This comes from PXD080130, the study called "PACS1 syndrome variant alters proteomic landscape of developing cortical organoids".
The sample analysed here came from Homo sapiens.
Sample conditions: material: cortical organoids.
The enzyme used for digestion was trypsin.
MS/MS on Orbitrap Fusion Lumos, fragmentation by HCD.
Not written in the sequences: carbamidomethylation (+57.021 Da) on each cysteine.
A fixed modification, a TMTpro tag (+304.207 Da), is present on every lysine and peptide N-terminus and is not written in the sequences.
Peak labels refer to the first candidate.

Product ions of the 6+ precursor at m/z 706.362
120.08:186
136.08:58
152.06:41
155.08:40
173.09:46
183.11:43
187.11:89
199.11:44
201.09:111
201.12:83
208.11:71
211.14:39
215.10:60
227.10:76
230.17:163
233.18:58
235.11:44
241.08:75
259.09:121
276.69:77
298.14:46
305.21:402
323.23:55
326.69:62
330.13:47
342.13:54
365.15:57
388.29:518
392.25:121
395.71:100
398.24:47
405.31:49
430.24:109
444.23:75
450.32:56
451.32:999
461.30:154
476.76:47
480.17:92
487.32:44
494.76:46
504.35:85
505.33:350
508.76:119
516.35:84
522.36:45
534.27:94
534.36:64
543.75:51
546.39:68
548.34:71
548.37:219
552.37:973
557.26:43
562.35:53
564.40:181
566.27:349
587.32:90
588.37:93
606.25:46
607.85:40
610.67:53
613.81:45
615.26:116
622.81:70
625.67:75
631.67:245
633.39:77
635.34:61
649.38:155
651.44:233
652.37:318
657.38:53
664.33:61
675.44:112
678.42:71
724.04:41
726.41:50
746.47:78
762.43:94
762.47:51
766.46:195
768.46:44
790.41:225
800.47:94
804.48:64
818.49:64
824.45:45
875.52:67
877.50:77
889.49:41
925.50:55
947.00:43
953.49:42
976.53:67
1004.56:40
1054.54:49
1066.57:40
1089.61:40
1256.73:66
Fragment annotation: 120.08 is imm. F, 276.69 is y2++, 305.21 is whole tag, 330.13 is internal-AEE, 342.13 is internal-PED, 392.25 is b1, 451.32 is y1, 487.32 is b2-H2O, 505.33 is b2, 534.36 is y2-H2O, 552.37 is y2, 588.37 is b3-CH4SO, 633.39 is internal-KAE, 649.38 is internal-TKD, 651.44 is y3, 652.37 is b3, 675.44 is internal-ELK, 746.47 is internal-ELKA, 762.43 is internal-KAEE, 762.47 is internal-DLTK, 766.46 is y4, 804.48 is internal-EELK, 824.45 is internal-KDFE
Likeliest peptide: SLM[Oxidation]S[Phospho]S[Phospho]PEDLTKDFEELKAEEVDVTK - 85%
PTMs: oxidation on M3, phosphorylation on S4 and phosphorylation on S5 | Molecular formula: C154[13C]28H300N32[15N]8O66P2S | Bond coverage: 7 of 24 | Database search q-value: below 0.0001 | Precursor neutral mass: 4232.128 Da